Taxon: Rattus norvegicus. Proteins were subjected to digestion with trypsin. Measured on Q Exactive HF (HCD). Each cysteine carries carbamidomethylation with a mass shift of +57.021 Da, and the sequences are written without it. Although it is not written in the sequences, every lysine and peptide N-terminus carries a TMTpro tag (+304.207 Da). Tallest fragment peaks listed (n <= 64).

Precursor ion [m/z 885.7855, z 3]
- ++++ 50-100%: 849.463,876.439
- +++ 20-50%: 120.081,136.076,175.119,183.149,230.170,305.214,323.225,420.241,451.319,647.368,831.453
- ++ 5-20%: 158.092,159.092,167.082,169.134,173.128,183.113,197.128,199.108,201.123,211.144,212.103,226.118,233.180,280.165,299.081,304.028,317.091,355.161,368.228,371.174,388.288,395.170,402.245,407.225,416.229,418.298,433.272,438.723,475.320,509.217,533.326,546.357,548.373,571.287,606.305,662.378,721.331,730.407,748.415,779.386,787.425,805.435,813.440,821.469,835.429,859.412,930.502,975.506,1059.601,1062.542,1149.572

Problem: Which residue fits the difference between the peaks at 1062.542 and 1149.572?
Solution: Here the gap is 87.030, a match for serine (S) with its residue mass of 87.032.

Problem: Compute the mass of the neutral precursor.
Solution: The neutral mass is 2654.335 Da, from (m/z − 1.00728) × 3.

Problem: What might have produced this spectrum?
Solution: DINTTPICSSLSSVPPTFQMR (0.99)

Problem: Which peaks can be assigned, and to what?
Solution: y1+ 175.12, y6+ 779.39, y7+ 876.44, y7++ 438.72, y8+ 975.51, y9+ 1062.54, y10+ 1149.57, b1+ 420.24, b2+ 533.33, b3+ 647.37, b4+ 748.42, b5+ 849.46, b7+ 1059.60, y1-NH3+ 158.09, y7-NH3+ 859.41, b4-H2O+ 730.41, b5-H2O+ 831.45, a5+ 821.47, VP-CO internal 169.13, SL-CO internal 173.13, SL-H2O internal 183.11, PI-CO internal 183.15, VP internal 197.13, TP internal 199.11, SL internal 201.12, PI internal 211.14, PIC internal 371.17, PPTFQ internal 571.29, F immonium 120.08, whole tag 305.21